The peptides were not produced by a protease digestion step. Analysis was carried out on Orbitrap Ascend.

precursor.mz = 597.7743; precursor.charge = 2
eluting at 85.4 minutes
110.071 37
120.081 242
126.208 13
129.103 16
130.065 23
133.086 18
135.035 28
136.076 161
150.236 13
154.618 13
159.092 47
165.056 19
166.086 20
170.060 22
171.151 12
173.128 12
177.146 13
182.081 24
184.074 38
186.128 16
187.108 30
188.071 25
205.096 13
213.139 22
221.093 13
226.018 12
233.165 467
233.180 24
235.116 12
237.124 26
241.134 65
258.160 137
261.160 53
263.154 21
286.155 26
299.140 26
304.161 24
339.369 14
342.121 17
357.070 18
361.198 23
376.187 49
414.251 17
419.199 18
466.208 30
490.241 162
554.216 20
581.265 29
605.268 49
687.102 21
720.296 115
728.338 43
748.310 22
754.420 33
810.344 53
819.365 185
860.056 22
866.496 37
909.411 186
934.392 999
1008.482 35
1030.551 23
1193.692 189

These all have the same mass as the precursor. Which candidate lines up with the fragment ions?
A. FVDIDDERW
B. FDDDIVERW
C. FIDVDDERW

Choose C, FIDVDDERW. Match counts for b and y ions: 5 for A, 3 for B and 9 for C.

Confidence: 99%
Peak labels: imm. F at 120.081, imm. W at 159.092, y1+ at 205.096, a2+ at 233.165, b2+ at 261.160, y2+ at 361.198, b3+ at 376.187, y3+ at 490.241, y4+ at 605.268, y5+ at 720.296, y6+ at 819.365, y7+ at 934.392